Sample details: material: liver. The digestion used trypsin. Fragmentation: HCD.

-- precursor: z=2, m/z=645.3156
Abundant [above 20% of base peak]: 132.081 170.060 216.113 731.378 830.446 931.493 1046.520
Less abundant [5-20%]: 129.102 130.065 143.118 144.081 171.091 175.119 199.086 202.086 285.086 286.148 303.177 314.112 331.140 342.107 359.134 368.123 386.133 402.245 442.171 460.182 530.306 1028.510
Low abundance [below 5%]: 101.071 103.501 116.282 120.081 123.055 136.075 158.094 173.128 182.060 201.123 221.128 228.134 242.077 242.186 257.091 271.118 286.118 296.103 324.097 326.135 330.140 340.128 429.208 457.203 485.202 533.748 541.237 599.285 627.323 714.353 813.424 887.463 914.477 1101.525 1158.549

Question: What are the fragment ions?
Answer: 101.071 (imm Q); 158.094 (y1-NH3); 173.128 (internal TV-CO); 175.119 (y1); 201.123 (internal TV); 216.113 (a1); 228.134 (internal QV); 286.148 (y2-NH3); 303.177 (y2); 330.140 (internal SNQ); 331.140 (a2); 359.134 (b2); 402.245 (y3); 429.208 (internal VSNQ); 442.171 (b3-H2O); 460.182 (b3); 530.306 (y4); 541.237 (b4-H2O); 627.323 (y5-NH3); 714.353 (y6-NH3); 731.378 (y6); 813.424 (y7-NH3); 830.446 (y7); 931.493 (y8); 1028.510 (y9-H2O); 1046.520 (y9)

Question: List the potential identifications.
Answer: (cam)-WDTVSNQVQR
Probability: 85%

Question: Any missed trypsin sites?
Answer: No missed cleavages.